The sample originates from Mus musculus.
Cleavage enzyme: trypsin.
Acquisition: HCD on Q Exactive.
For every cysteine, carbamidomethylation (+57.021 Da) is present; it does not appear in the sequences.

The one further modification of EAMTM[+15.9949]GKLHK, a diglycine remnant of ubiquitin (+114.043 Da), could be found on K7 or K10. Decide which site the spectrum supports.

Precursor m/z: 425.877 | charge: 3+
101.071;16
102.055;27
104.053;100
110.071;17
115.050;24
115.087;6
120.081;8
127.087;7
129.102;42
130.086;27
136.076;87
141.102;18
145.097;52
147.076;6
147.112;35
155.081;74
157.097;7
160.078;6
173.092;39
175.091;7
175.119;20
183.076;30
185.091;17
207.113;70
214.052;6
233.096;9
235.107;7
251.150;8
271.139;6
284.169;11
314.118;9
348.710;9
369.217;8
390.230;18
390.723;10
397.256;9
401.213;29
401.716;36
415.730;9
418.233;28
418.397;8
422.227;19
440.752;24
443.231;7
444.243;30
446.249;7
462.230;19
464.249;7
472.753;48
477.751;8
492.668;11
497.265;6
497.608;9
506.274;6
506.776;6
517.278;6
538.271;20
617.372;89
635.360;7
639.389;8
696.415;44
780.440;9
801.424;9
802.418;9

The position is K7, as in EAMTM[+15.9949]GK[+114.0429]LHK. There is a fit between y1 at 147.112, y2 at 284.169 and y3 at 397.256 and K7, and none between y1 at 147.112, y2 at 284.169 and y3 at 397.256 and K10.

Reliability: very strong
Peak annotations: 102.055 [a1] | 104.053 [immonium M] | 110.071 [immonium H] | 129.102 [y1-H2O] | 130.086 [y1-NH3] | 147.112 [y1] | 173.092 [a2] | 183.076 [b2-H2O] | 284.169 [y2] | 314.118 [b3-H2O] | 348.710 [y5^2] | 390.230 [y6-CH4SO^2] | 397.256 [y3] | 422.227 [y6^2] | 440.752 [y7-CH4SO^2] | 472.753 [y7^2] | 506.274 [y8-CH4SO^2] | 506.776 [y8-CH4SO^2 isotope] | 538.271 [y8^2] | 639.389 [y4] | 696.415 [y5]